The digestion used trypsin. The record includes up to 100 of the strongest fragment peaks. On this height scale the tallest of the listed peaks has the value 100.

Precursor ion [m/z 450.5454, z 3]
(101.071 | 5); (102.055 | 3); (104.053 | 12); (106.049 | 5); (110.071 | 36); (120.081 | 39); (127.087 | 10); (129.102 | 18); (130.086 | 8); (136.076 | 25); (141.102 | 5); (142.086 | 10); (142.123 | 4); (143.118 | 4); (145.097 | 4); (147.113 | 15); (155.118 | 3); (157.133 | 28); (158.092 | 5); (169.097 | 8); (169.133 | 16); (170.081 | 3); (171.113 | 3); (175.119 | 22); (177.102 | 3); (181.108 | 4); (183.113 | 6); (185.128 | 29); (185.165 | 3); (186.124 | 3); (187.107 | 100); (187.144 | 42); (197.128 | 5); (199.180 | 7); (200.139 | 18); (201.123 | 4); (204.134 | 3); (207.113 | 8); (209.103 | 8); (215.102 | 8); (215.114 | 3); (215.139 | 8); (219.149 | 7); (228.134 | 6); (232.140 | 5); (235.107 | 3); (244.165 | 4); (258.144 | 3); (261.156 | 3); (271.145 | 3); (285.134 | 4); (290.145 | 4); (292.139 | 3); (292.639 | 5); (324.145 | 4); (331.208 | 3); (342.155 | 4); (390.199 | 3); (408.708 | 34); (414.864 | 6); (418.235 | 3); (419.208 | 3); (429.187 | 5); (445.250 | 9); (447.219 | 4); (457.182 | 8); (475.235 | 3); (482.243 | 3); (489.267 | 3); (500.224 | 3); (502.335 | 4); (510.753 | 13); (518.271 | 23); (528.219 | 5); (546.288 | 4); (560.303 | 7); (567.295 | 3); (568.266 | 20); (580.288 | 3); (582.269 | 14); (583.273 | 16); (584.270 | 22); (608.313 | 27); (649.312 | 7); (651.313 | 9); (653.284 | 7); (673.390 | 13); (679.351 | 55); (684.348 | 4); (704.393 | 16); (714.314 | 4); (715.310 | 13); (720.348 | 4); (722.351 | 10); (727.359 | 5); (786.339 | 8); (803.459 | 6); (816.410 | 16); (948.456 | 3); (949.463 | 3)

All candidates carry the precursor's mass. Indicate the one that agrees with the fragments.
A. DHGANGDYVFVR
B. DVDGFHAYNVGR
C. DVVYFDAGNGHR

Which one? B, DVDGFHAYNVGR.

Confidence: 0.99
Peak assignments: a(2) (187.107), y(6) (679.351), F immonium (120.081), H immonium (110.071), y(7)^2 (408.708), y(5) (608.313), Y immonium (136.076), y(1) (175.119), y(10)^2 (568.266), y(7) (816.410), y(9)^2 (510.753), y(4) (445.250), b(2) (215.102), int. HA (209.103), int. DGFH (457.182), int. AY-CO (207.113), y(2) (232.140), y(1)-NH3 (158.092), int. GFH (342.155), int. HA-CO (181.108), int. FH (285.134), int. AY (235.107), y(3) (331.208), y(2)-NH3 (215.114), y(8)^2 (482.243)